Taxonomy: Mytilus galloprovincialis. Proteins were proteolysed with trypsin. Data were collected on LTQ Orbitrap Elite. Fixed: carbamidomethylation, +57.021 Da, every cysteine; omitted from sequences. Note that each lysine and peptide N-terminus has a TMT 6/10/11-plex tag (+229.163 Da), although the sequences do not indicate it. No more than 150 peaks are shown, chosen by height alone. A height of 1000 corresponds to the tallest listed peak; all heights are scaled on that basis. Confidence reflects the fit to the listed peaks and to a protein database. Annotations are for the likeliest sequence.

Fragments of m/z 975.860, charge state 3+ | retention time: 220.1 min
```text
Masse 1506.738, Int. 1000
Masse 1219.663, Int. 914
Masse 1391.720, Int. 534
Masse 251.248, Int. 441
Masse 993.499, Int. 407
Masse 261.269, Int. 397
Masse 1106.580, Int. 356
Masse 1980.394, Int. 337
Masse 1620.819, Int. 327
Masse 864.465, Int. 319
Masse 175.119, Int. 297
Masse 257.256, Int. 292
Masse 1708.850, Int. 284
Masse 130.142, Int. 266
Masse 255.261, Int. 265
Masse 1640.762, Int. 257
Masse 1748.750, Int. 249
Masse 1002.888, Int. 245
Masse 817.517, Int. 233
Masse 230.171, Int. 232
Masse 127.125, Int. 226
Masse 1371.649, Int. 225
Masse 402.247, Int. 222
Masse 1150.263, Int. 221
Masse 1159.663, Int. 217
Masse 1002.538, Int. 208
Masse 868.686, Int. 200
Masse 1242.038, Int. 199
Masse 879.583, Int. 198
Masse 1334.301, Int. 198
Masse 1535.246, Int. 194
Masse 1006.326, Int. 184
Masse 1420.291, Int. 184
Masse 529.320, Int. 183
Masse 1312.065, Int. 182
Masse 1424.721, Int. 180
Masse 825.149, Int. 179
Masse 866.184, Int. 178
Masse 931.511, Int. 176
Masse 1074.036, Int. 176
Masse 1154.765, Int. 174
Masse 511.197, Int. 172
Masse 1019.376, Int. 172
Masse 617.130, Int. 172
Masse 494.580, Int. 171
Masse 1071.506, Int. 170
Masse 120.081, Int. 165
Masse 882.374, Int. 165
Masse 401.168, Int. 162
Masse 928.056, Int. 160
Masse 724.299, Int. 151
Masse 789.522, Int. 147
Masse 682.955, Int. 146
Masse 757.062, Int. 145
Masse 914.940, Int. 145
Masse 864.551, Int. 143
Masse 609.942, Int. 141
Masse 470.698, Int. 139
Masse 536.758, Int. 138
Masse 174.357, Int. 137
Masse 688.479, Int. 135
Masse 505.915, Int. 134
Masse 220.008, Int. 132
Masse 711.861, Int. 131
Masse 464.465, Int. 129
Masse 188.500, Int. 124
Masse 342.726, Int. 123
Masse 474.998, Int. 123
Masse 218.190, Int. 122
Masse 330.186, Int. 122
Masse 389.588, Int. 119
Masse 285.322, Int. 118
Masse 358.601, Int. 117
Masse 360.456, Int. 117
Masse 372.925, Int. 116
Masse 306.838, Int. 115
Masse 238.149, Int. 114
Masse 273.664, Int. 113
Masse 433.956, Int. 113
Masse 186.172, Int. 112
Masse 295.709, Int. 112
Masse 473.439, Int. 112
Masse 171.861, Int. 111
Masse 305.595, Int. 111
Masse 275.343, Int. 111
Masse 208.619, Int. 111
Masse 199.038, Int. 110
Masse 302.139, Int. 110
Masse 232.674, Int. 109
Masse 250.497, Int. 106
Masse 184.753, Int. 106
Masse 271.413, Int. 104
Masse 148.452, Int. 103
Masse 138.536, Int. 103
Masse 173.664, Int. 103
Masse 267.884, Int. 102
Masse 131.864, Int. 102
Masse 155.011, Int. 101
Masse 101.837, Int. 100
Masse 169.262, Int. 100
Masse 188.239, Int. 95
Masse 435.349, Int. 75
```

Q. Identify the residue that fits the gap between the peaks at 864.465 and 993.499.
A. The spacing of 129.034 matches glutamate (E), whose residue mass is 129.043.

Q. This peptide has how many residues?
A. It has 22 residues.

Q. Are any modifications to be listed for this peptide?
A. No, none to report.

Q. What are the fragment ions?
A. 1506.74 is y(13)+, 1219.66 is y(10)+, 1391.72 is y(12)+, 993.50 is y(8)+, 1106.58 is y(9)+, 864.47 is y(7)+, 175.12 is y(1)+, 130.14 is reporter, 817.52 is b(3)+, 230.17 is whole tag, 127.13 is reporter, 402.25 is y(3)+, 1159.66 is b(7)+, 120.08 is immonium F, 401.17 is internal IDGD, 789.52 is a(3)+, 688.48 is b(2)+

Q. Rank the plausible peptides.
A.
1. KTEPSTGFIDGDLIESFLDLNR - very strong

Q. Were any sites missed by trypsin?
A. The missed-cleavage count is 1, with no cut after K1.

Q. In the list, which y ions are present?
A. y1, y3, y7, y8, y9, y10, y12 and y13.

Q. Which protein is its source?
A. DNA damage-binding protein 1 (MGAL_10B061442, A0A8B6G855), residues 1063 to 1084 (other genes whose proteins hold it: 1).

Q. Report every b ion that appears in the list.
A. b2, b3 and b7.